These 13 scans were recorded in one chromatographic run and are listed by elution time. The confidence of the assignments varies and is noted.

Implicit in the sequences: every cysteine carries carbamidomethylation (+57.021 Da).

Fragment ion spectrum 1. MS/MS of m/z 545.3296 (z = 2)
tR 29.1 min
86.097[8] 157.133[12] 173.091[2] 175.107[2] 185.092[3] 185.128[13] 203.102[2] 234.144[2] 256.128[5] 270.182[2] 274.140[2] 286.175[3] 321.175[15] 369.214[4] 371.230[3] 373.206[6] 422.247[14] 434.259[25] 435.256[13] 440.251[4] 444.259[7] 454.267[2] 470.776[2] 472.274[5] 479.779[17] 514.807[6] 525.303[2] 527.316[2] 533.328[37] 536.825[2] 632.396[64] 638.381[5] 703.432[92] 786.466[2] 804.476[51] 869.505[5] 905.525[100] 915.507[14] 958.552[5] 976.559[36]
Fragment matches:
- y2, 234.14
- y3, 321.18
- y4, 434.26
- y5, 533.33
- y6, 632.40
- y7, 703.43
- y8, 804.48
- y9, 905.53
- y10, 976.56
- b2, 185.13
- b3, 286.18
- y8-H2O, 786.47
- y9-H2O²⁺, 444.26
- y10-H2O, 958.55
- y10-H2O²⁺, 479.78
- b4-H2O, 369.21
- b5-H2O, 440.25
- b7-H2O, 638.38
- a2, 157.13
- internal AT, 173.09
- internal TT-CO, 175.11
- internal TT-H2O, 185.09
- internal TT, 203.10
- internal ATT-H2O, 256.13
- internal AVV, 270.18
- internal ATT, 274.14
- internal TAVV, 371.23
- internal TTAV, 373.21
- Imm-L/I, 86.10
What it could be:
- LATTAVVISSK	confident
Modified residues: none
Chemical formula: C48H88N12O16
Calculated mass: 1088.6441 Da
Protein's organism: Clavibacter nebraskensis
Observed mass: 1088.645 Da
Order not fixed by the main ion series: S10-K11

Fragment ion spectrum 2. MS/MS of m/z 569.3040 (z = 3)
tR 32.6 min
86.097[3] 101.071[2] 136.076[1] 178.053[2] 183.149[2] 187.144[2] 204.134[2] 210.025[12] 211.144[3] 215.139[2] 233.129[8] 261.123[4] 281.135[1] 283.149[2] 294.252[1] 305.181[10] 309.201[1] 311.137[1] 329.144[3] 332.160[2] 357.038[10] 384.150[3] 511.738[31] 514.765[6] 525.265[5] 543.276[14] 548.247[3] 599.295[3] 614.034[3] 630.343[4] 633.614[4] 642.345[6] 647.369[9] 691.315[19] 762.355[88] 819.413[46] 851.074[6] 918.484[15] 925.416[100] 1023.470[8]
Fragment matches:
- y2, 204.13
- y3, 305.18
- y6, 647.37
- y8, 819.41
- y9, 918.48
- b2, 215.14
- y6-NH3, 630.34
- y10-H2O²⁺, 514.77
- b6-H2O, 543.28
- b7-H2O, 642.35
- a2, 187.14
- Imm-L/I, 86.10
- Imm-Q, 101.07
What it could be:
- LTSGTTVQVGDQTITGK	probable
Modified residues: none
Chemical formula: C71H124N20O28
Calculated mass: 1704.8894 Da
Protein's organism: Clavibacter nebraskensis
Observed mass: 1704.890 Da
Order not fixed by the main ion series: L1-T2, S3-Q8, G10-D11, Q12-I14, G16-K17

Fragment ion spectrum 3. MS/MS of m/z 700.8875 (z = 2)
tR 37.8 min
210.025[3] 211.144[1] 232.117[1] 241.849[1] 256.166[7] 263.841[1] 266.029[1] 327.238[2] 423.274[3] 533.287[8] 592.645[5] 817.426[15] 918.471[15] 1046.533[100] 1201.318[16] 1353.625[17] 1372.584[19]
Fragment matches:
- y5, 533.29
- y8, 817.43
- y9, 918.47
- y11, 1046.53
- b3, 256.17
What it could be:
- VGVVGATGQVGAVMR	probable
Modified residues: none
Chemical formula: C59H105N19O18S
Calculated mass: 1399.7606 Da
Protein's organism: Clavibacter nebraskensis
Observed mass: 1399.760 Da
Order not fixed by the main ion series: V1-V3, G5-A6, G8-V10, G11-R15

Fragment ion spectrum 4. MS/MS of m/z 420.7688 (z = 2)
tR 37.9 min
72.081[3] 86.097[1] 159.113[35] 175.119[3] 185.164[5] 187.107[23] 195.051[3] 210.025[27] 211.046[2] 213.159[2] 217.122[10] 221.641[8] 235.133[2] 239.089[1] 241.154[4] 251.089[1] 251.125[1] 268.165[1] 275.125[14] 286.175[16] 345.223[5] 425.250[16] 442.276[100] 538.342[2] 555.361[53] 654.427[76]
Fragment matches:
- y1, 175.12
- y3, 345.22
- y4, 442.28
- y4²⁺, 221.64
- y5, 555.36
- y6, 654.43
- b2, 187.11
- b3, 286.18
- y4-NH3, 425.25
- b3-H2O, 268.17
- a2, 159.11
- internal VL-CO, 185.16
- internal VL, 213.16
- Imm-V, 72.08
- Imm-L/I, 86.10
What it could be:
- SVVLPGIR	confident
Modified residues: none
Chemical formula: C38H69N11O10
Calculated mass: 839.5229 Da
Protein's organism: Clavibacter nebraskensis
Observed mass: 839.523 Da
Order not fixed by the main ion series: S1-V2, G6-I7

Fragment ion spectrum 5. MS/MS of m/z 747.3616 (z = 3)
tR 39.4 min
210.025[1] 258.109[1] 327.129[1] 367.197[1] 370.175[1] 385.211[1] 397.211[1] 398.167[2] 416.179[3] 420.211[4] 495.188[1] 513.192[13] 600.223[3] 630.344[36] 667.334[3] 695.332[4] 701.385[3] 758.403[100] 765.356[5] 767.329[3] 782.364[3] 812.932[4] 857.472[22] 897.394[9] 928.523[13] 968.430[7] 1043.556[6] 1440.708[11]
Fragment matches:
- y4, 420.21
- y6, 630.34
- y7, 701.39
- y8, 758.40
- y9, 857.47
- y10, 928.52
- y11, 1043.56
- y16, 1440.71
- b3, 258.11
- b5, 416.18
- b4-H2O, 327.13
- b5-H2O, 398.17
- b8-H2O, 695.33
- b9-H2O, 782.36
- internal PSLS, 385.21
- internal PLGE, 397.21
What it could be:
- AADSAPSLSPGDGADAVGAPLGESK	probable
Modified residues: none
Chemical formula: C93H150N26O38
Calculated mass: 2239.0604 Da
Protein's organism: Clavibacter nebraskensis
Observed mass: 2239.063 Da
Order not fixed by the main ion series: A1-D3, S4-A5, P6-S9, P10-A14, P20-L21, G22-K25

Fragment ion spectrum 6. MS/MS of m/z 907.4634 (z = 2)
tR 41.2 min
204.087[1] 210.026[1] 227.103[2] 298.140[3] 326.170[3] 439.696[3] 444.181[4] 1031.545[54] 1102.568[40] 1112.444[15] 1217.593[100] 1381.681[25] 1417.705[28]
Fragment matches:
- y9, 1031.55
- y10, 1102.57
- y11, 1217.59
- y13, 1417.71
- b3, 298.14
- internal PE, 227.10
- internal PEV, 326.17
What it could be:
- APEVTVDAPLTVDTTER	probable
Modified residues: none
Chemical formula: C77H128N20O30
Calculated mass: 1812.9105 Da
Protein's organism: Clavibacter nebraskensis
Observed mass: 1812.912 Da
Order not fixed by the main ion series: A1-E3, T5-V6, P9-R17

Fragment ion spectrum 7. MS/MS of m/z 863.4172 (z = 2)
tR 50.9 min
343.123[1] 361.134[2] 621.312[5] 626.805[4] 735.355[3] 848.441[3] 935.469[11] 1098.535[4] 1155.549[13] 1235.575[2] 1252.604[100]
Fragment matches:
- y4, 621.31
- y5, 735.36
- y6, 848.44
- y7, 935.47
- y8, 1098.54
- y9, 1155.55
- y10, 1252.60
- y10²⁺, 626.81
- b4, 361.13
- y10-NH3, 1235.58
- b4-H2O, 343.12
What it could be:
- SASDLPGYSLNPYWR	confident
Modified residues: none
Chemical formula: C79H112N20O24
Calculated mass: 1724.8158 Da
Protein's organism: Clavibacter nebraskensis
Observed mass: 1724.820 Da
Order not fixed by the main ion series: S1-D4, P12-R15

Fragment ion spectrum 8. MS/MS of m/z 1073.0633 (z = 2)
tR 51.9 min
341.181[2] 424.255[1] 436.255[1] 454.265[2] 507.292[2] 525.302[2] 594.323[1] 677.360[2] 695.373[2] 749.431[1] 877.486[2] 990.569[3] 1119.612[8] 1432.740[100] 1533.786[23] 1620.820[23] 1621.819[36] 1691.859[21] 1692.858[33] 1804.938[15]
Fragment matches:
- y6, 749.43
- y7, 877.49
- y8, 990.57
- y9, 1119.61
- y12, 1432.74
- y13, 1533.79
- y14, 1620.82
- y15, 1691.86
- y16, 1804.94
- b4, 341.18
- b5, 454.27
- b6, 525.30
- b5-H2O, 436.26
- b6-H2O, 507.29
- b7-H2O, 594.32
- b8-H2O, 695.37
- internal PAALA, 424.26
- y14 iso1, 1621.82
- y15 iso1, 1692.86
What it could be:
- TPAALASTPTDEIQNAIIYR	probable
Modified residues: none
Chemical formula: C94H153N25O32
Calculated mass: 2144.1113 Da
Protein's organism: Clavibacter nebraskensis
Observed mass: 2144.112 Da
Order not fixed by the main ion series: T1-A4, P9-D11, N15-R20

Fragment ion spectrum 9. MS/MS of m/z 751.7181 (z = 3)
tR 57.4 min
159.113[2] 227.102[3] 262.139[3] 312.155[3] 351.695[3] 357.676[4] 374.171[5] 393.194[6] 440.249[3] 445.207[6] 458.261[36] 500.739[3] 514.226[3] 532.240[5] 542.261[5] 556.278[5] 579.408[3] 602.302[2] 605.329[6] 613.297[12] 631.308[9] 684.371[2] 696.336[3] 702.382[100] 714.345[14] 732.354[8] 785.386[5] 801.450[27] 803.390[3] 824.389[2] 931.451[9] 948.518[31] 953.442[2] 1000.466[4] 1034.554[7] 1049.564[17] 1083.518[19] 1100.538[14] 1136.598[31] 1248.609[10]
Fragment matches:
- y2, 262.14
- y4, 458.26
- y5, 605.33
- y6, 702.38
- y6²⁺, 351.70
- y7, 801.45
- y8, 948.52
- y9, 1049.56
- y10, 1136.60
- b6, 631.31
- y4-H2O, 440.25
- y6-H2O, 684.37
- b5-H2O, 542.26
- b6-H2O, 613.30
- a2, 159.11
- internal PE, 227.10
- internal PVD, 312.16
- internal PEF, 374.17
- internal PEFA, 445.21
- internal PEFAS, 532.24
- internal PFPVD, 556.28
What it could be:
- SVPEFASVTAQSTFVPFPVDK	probable
Modified residues: none
Chemical formula: C105H157N23O32
Calculated mass: 2252.1365 Da
Protein's organism: Clavibacter nebraskensis
Observed mass: 2252.132 Da
Order not fixed by the main ion series: S1-A6, S7-Q11, P18-V19, D20-K21

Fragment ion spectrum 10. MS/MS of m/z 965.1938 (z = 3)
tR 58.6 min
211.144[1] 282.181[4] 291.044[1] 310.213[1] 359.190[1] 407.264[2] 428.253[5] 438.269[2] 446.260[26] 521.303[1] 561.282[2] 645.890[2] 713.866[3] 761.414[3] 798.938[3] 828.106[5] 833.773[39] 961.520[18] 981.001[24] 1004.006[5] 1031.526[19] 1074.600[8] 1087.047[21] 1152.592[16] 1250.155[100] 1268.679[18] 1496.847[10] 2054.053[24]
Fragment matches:
- y4, 446.26
- y5, 561.28
- y9, 961.52
- y10, 1074.60
- y12, 1268.68
- y15²⁺, 798.94
- y19²⁺, 981.00
- y20²⁺, 1031.53
- y24²⁺, 1250.16
- b3, 282.18
- y4-H2O, 428.25
- y21-NH3²⁺, 1087.05
- internal LP, 211.14
- internal LPV, 310.21
- internal PLPV, 407.26
- internal PVLQ, 438.27
What it could be:
- ALPLPVLQTGSYGTNLGHLSLTVDPTTK	probable
Modified residues: none
Chemical formula: C130H213N33O41
Calculated mass: 2892.5597 Da
Protein's organism: Clavibacter nebraskensis
Observed mass: 2892.560 Da
Order not fixed by the main ion series: A1-P3, P5-Q8, G10-G13, T14-L16, G17-H18, S20-V23, P25-K28

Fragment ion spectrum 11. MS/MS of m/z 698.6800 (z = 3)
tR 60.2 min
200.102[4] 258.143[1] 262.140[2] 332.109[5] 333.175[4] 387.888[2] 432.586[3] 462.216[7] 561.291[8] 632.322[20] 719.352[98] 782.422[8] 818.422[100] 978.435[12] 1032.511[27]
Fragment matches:
- y2, 262.14
- y3, 333.18
- y4, 462.22
- y5, 561.29
- y6, 632.32
- y7, 719.35
- y8, 818.42
- y10, 1032.51
- b2, 200.10
- internal VSA, 258.14
- internal SED, 332.11
What it could be:
- AQIGTFDLSEDVVSAVEADK	probable
Modified residues: none
Chemical formula: C90H144N22O35
Calculated mass: 2093.0164 Da
Protein's organism: Clavibacter nebraskensis
Observed mass: 2093.018 Da
Order not fixed by the main ion series: A1-Q2, I3-E10, D11-V12, D19-K20

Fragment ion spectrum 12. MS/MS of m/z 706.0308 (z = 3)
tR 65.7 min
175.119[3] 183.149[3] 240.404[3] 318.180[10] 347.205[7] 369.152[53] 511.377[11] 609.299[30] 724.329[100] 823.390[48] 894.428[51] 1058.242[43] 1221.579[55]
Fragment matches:
- y1, 175.12
- y3, 347.21
- y5, 609.30
- y6, 724.33
- y7, 823.39
- y8, 894.43
- b3, 318.18
What it could be:
- LGFLPGTPIYYAVDFDATR	probable
Modified residues: none
Chemical formula: C101H146N22O28
Calculated mass: 2115.0677 Da
Protein's organism: Clavibacter nebraskensis
Observed mass: 2115.071 Da
Order not fixed by the main ion series: L1-F3, L4-Y11, F15-D16, A17-T18

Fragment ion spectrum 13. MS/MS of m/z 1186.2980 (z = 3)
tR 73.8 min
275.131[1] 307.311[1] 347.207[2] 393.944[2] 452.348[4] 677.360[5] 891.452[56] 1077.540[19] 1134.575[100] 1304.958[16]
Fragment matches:
- y3, 347.21
- y7, 677.36
- y9, 891.45
- y11, 1077.54
- y12, 1134.58
What it could be:
- VAFVGATTEALPELVSPAGIATLDVGSVVDASTATAR	possible
Observed mass: 3555.872 Da

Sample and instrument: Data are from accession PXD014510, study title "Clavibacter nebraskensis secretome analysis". The biological source of the sample is Clavibacter nebraskensis NCPPB 2581. Sample details: material: bacterial secretome; strain: DOAB232 (weakly aggressive); medium: tomato xylem sap (non-host). Protease used: trypsin. The instrument used was Q Exactive.